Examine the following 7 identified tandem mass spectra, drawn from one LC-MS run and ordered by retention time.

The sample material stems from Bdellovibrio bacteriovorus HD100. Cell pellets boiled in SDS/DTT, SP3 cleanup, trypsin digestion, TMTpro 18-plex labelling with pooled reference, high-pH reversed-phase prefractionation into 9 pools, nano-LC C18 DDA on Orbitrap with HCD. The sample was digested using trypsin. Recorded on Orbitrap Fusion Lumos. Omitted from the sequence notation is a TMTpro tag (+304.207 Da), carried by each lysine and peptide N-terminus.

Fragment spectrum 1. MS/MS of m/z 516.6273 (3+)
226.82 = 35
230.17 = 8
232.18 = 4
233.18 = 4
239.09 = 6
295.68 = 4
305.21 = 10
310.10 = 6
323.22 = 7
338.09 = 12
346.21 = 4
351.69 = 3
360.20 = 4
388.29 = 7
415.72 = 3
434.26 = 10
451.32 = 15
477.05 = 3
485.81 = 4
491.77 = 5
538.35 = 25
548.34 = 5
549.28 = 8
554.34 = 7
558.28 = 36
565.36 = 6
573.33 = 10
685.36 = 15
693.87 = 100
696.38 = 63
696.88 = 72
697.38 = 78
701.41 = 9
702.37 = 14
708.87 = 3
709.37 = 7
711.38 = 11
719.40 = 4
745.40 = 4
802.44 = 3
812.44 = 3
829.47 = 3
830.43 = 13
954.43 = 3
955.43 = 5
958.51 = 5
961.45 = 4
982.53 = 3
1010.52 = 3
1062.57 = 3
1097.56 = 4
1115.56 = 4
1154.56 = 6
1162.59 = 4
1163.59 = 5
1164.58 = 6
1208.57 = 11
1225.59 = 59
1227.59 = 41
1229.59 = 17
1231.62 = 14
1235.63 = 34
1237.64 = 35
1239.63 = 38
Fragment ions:
- b2++, 295.68
- whole tag, 305.21
- b3-NH3++, 351.69
- b3++, 360.20
- b4-NH3++, 415.72
- b1, 434.26
- y1, 451.32
- y2, 538.35
- b6++, 549.28
- b2-NH3, 573.33
- y3, 701.41
- b3-NH3, 702.37
- b3, 719.40
- y4-NH3, 812.44
- y4, 829.47
- b4-NH3, 830.43
- y5, 958.51
- a5, 982.53
- b5, 1010.52
- b6, 1097.56
Call: EREQYSK
Reliability: fairly confident, 90%
Modifications: only the fixed ones
Calculated mass: 1546.8601 Da
Protein: Lipoprotein (Bd0803, Q6MPP5)

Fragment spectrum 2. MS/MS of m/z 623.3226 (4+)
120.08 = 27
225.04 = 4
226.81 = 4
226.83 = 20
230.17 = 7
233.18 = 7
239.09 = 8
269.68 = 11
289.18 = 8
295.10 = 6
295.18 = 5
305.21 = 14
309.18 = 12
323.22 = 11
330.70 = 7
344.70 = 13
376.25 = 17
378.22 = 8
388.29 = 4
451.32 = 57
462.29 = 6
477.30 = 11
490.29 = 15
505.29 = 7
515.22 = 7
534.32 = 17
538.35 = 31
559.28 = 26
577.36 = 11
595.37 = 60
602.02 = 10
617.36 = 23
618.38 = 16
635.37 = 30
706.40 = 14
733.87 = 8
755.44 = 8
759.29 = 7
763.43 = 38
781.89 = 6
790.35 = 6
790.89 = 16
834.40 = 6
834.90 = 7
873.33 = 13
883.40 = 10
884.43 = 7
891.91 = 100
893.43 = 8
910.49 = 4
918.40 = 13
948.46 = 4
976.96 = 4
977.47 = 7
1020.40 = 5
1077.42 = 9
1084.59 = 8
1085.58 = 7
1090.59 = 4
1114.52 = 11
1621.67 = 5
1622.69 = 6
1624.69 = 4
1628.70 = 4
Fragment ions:
- F immonium, 120.08
- y2++, 269.68
- y3-H2O++, 289.18
- whole tag, 305.21
- b1, 376.25
- y1, 451.32
- b2, 477.30
- int NEDR, 515.22
- b3, 534.32
- y2, 538.35
- y3-H2O, 577.36
- y3, 595.37
- b4-H2O, 617.36
- b4, 635.37
- b5, 706.40
- y11++, 733.87
- b6, 763.43
- y12-H2O++, 781.89
- y12++, 790.89
- b14++, 834.40
- b14++ 13C, 834.90
- b15-NH3++, 883.40
- y14-NH3++, 884.43
- b15++, 891.91
- b7, 910.49
- b16++, 948.46
- b17++, 976.96
- b17++ 13C, 977.47
Call: ATGTAGFNEDRAGDDLGSK
Reliability: confident, 99%
Modifications: only the fixed ones
Calculated mass: 2489.2643 Da
Protein: Hypothetical abductin-like protein (Bd0834, Q6MPL5)

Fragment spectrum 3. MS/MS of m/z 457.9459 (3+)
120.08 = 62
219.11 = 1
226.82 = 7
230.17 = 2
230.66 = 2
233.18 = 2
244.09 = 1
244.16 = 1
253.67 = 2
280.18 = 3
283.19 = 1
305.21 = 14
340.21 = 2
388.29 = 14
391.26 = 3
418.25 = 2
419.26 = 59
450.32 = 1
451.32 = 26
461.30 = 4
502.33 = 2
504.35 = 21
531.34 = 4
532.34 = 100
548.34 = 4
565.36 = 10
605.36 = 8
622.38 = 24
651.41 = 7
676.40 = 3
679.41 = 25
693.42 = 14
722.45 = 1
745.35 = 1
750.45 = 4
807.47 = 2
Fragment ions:
- F immonium, 120.08
- int FA, 219.11
- y2++, 283.19
- whole tag, 305.21
- a1, 391.26
- b1, 419.26
- y1, 451.32
- a2, 504.35
- b2, 532.34
- y2-NH3, 548.34
- y2, 565.36
- y3-NH3, 605.36
- y3, 622.38
- a3, 651.41
- y4-NH3, 676.40
- b3, 679.41
- y4, 693.42
- a4, 722.45
- b4, 750.45
- b5, 807.47
Call: NLFAGNK
Reliability: confident, 99%
Modifications: only the fixed ones
Calculated mass: 1370.8167 Da
Protein: Glutamine synthetase (glnA, Q6MR33)

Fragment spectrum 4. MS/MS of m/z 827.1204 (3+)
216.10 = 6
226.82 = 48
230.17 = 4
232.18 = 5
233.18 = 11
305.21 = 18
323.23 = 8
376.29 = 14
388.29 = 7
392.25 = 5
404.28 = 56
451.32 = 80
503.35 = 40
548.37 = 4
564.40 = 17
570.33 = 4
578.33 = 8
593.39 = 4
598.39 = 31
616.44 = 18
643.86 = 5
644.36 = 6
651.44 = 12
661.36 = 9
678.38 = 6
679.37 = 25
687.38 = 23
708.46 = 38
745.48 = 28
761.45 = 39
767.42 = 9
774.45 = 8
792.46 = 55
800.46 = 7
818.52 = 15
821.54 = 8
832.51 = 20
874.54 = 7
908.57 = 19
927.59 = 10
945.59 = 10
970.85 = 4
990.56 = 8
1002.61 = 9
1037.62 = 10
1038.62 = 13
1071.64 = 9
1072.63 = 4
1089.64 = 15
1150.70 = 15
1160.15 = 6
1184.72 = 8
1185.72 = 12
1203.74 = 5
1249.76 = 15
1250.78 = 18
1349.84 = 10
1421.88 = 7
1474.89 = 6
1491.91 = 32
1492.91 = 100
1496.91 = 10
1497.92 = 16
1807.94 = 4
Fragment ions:
- whole tag, 305.21
- b1, 392.25
- y1, 451.32
- b2, 578.33
- y2, 598.39
- y8-H2O++, 643.86
- y8-H2O++ 13C, 644.36
- b3-H2O, 661.36
- b3, 679.37
- y3, 761.45
- b4-H2O, 774.45
- b4, 792.46
- y4, 874.54
- b6, 990.56
- y6, 1089.64
Call: SWTLPTANNTNTIYFK
Reliability: confident, 99%
Modifications: only the fixed ones
Calculated mass: 2478.3404 Da
Protein: Putative RTX family exoprotein (Bd1623, Q6MMK5)
Likely co-fragmented peptide: VVLESLGSIK/2 at m/z 827.02, with b2 503.35, y2 564.40, b3 616.44, y3 651.44, y4 708.46, b4 745.48, y5 821.54, b5 832.51, y6 908.57, b6 945.59, b7 1002.61, y7 1037.62, y8 1150.70, y9 1249.76

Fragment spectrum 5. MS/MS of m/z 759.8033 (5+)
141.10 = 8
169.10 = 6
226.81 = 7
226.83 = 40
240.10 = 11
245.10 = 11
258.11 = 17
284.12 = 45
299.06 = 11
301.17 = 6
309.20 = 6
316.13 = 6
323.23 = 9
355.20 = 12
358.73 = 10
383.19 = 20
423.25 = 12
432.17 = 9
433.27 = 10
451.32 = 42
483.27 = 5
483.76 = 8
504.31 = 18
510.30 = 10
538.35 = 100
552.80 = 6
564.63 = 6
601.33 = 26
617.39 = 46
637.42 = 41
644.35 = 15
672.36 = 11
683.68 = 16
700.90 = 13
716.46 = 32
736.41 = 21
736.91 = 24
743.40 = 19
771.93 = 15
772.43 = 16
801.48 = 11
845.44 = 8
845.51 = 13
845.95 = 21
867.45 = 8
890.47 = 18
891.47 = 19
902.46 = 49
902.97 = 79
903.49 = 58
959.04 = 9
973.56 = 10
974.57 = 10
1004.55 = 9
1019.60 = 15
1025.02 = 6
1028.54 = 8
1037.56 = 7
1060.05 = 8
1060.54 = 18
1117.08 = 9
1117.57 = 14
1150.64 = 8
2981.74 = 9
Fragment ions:
- int PAD, 284.12
- int PM[+15.9949]A, 316.13
- int PADV, 383.19
- int SSEQ, 432.17
- y1, 451.32
- y7++, 510.30
- y2, 538.35
- y3, 637.42
- b9++, 644.35
- b10++, 700.90
- b11++, 736.41
- b11++ 13C, 736.91
- b12++, 771.93
- b12++ 13C, 772.43
- b5, 867.45
- b14++, 902.46
- b14++ 13C, 902.97
- y7, 1019.60
- b7, 1037.56
- b8, 1150.64
Call: TFAQDVALHIAAM[+15.9949]NPM[+15.9949]AISSEQIPADVVSK
Reliability: fairly confident, 90%
Modifications: oxidation on M13 and oxidation on M16
Calculated mass: 3793.9880 Da
Protein: Elongation factor Ts (tsf, P61331)

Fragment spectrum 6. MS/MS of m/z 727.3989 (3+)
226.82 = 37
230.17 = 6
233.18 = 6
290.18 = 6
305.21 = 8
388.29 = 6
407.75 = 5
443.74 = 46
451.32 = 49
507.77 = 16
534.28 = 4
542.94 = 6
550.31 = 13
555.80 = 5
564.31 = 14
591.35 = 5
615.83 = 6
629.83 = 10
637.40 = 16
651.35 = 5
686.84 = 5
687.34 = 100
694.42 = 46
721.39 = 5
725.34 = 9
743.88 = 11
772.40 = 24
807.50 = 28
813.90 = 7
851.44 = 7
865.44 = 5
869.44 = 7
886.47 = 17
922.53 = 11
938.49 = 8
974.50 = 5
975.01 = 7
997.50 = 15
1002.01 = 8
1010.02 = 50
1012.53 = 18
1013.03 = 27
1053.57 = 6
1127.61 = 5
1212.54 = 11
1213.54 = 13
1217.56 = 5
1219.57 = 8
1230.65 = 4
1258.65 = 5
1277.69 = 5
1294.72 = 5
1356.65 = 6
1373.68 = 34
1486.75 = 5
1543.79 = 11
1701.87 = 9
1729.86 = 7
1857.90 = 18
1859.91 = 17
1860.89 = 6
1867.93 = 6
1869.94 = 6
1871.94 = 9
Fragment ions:
- whole tag, 305.21
- b4++, 443.74
- y1, 451.32
- b5++, 507.77
- b6-NH3++, 555.80
- b6++, 564.31
- b2-NH3, 591.35
- b7++, 629.83
- y2, 637.40
- b8++, 687.34
- y3, 694.42
- p-H2O+++, 721.39
- b9++, 743.88
- b10++, 772.40
- y4, 807.50
- b11++, 865.44
- b4-NH3, 869.44
- b4, 886.47
- y5, 922.53
- b5-NH3, 997.50
- y6, 1053.57
- b6, 1127.61
- a7, 1230.65
- b7, 1258.65
- y8-NH3, 1277.69
- y8, 1294.72
- b8-NH3, 1356.65
- b8, 1373.68
- b9, 1486.75
- b10, 1543.79
- a11, 1701.87
- b11, 1729.86
Call: FRYDQLMDLGWK
Reliability: confident, 99%
Modifications: only the fixed ones
Calculated mass: 2179.1745 Da
Protein: NADH-quinone oxidoreductase subunit H (nuoH, Q6MGN3)

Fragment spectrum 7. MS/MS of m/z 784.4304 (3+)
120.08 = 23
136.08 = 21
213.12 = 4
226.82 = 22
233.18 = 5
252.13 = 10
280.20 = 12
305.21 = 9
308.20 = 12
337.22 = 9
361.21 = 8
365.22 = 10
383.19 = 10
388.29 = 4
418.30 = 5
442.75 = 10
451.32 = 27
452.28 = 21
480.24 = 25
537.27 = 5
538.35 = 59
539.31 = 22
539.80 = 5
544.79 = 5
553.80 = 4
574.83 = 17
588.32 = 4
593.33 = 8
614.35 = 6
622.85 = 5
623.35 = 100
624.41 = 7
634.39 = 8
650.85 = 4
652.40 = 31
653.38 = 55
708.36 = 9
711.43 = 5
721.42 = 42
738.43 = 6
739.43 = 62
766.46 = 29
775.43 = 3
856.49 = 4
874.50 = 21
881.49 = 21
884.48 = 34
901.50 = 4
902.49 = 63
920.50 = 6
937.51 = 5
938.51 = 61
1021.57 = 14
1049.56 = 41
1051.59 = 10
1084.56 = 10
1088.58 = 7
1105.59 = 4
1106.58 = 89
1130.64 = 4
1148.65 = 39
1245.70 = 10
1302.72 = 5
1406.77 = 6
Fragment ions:
- F immonium, 120.08
- Y immonium, 136.08
- int GPP, 252.13
- whole tag, 305.21
- int PPI, 308.20
- int GPPI, 365.22
- int PIGD, 383.19
- y1, 451.32
- b1, 452.28
- int PPIGD, 480.24
- y2, 538.35
- b2, 539.31
- y8++, 574.83
- int PPIGDL, 593.33
- y9-H2O++, 614.35
- y9++, 623.35
- a3, 624.41
- b3-H2O, 634.39
- b3, 652.40
- y3, 653.38
- a4, 711.43
- b4-H2O, 721.42
- b4, 739.43
- y4, 766.46
- a5, 874.50
- y5, 881.49
- b5-H2O, 884.48
- b5, 902.49
- y6-H2O, 920.50
- y6, 938.51
- a6, 1021.57
- b6, 1049.56
- y7, 1051.59
- b7-H2O, 1088.58
- b7, 1106.58
- y8-H2O, 1130.64
- y8, 1148.65
- y9, 1245.70
- y10, 1302.72
Call: FSLSYFGPPIGDLDSK
Reliability: confident, 99%
Modifications: only the fixed ones
Calculated mass: 2350.2706 Da
Protein: DUF3570 domain-containing protein (Bd0652, Q6MQ34)